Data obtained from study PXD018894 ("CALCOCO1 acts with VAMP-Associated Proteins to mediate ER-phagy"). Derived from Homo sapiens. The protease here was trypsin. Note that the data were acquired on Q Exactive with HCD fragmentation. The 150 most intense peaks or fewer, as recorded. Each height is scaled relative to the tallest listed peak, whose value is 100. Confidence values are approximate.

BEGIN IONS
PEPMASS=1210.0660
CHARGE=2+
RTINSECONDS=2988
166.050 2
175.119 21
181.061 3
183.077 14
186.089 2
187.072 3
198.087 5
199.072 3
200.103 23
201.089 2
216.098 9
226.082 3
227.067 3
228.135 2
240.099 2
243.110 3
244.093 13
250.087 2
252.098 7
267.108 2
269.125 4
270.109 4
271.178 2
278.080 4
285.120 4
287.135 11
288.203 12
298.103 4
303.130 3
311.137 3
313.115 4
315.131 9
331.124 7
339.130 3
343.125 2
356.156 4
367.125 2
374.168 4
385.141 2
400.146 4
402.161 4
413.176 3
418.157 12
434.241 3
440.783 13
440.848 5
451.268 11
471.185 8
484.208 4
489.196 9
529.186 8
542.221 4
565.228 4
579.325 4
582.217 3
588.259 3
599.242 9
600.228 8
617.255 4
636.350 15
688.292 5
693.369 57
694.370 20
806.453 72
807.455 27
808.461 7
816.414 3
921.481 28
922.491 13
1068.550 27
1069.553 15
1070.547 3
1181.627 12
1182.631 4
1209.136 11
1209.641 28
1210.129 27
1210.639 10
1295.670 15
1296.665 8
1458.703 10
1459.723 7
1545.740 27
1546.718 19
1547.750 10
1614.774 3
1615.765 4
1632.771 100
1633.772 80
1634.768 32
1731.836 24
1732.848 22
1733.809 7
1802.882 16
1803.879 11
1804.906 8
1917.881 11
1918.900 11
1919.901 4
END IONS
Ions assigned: 175.12 y1, 288.20 y2, 451.27 y3, 579.33 y4, 636.35 y5, 693.37 y6, 806.45 y7, 921.48 y8, 1068.55 y9, 1181.63 y10, 1295.67 y11, 1458.70 y12, 1545.74 y13, 1632.77 y14, 1731.84 y15, 1802.88 y16, 200.10 b2, 287.14 b3, 374.17 b4, 617.26 b6, 688.29 b7, 271.18 y2-NH3, 434.24 y3-NH3, 1614.77 y14-H2O, 183.08 b2-NH3, 269.13 b3-H2O, 270.11 b3-NH3, 356.16 b4-H2O, 599.24 b6-H2O, 600.23 b6-NH3, 186.09 internal GQ, 187.07 internal DA, 198.09 internal QS-H2O, 216.10 internal QS, 228.14 internal NL, 243.11 internal GGQ, 244.09 internal QD, 250.09 internal M[Dioxidation]N-CO, 278.08 internal M[Dioxidation]N, 285.12 internal QSS-H2O, 303.13 internal QSS, 313.12 internal SQD-H2O, 315.13 internal QDA, 331.12 internal SQD, 402.16 internal SQDA, 418.16 internal SSQD, 694.37 y6 isotope, 807.46 y7 isotope, 808.46 y7 2nd isotope, 922.49 y8 isotope, 1069.55 y9 isotope, 1070.55 y9 2nd isotope, 1182.63 y10 isotope, 1296.67 y11 isotope, 1615.77 y14-H2O isotope, 1633.77 y14 isotope, 1634.77 y14 2nd isotope, 1732.85 y15 isotope, 1803.88 y16 isotope
Sequences that fit:
1. AQSSQDAVSSM[Dioxidation]NLFDLGGQYLR [90%]
Chemical formula: C101H159N29O38S
Monoisotopic mass: 2418.1122 Da
Bonds covered: 19 of 21
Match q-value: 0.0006
Source protein: Poly(U)-binding-splicing factor PUF60 (PUF60, Q9UHX1)
Residues: 277-298
Precursor neutral mass: 2418.117 Da
Order taken from the database: A1-Q2, Q5-D6